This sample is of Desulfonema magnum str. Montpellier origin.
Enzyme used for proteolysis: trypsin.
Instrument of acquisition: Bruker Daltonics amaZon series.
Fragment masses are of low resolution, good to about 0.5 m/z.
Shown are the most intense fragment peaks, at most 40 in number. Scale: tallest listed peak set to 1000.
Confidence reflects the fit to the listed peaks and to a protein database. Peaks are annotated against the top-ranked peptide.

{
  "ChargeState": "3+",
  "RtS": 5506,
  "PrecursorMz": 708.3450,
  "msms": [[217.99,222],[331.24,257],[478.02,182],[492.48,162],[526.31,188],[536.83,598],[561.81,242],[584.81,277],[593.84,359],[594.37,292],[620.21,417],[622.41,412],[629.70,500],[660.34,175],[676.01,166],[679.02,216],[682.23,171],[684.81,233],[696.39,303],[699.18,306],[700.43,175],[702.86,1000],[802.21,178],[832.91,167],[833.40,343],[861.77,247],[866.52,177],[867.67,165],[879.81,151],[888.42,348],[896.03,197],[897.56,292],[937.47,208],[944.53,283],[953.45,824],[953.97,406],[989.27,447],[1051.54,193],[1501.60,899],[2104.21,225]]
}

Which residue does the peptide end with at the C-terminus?
Lysine, written K.

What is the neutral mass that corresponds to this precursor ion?
Applying (m/z − 1.00728) × 3 yields 2122.013 Da.

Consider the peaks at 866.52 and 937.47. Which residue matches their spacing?
The two peaks differ by 70.95; this matches alanine (A), residue mass 71.04.

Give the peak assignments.
217.99 = y2, 331.24 = y3, 492.48 = b9-18^2+, 526.31 = y10^2+, 536.83 = b10^2+, 561.81 = y11^2+, 584.81 = b11-18^2+, 593.84 = b11^2+, 620.21 = b12-18^2+, 622.41 = y6, 629.70 = b12^2+, 696.39 = b6-18 or y14-18^2+, 832.91 = b15^2+, 861.77 = b16^2+, 866.52 = y8, 888.42 = b17-18^2+ or b17-17^2+, 937.47 = y9, 944.53 = b18-18^2+, 953.45 = b18^2+, 989.27 = b19^2+, 1051.54 = y10, 1501.60 = b14

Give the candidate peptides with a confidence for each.
RPLIYAATDANADEYGAIAK, probability 0.99

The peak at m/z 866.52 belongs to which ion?
The m/z 866.52 peak is y8, meaning the last 8 residues (DEYGAIAK), charge 1+.

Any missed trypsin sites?
No.

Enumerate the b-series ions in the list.
b10, b11, b12, b14, b15, b16, b18 and b19.

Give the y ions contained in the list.
y2, y3, y6, y8, y9, y10 and y11.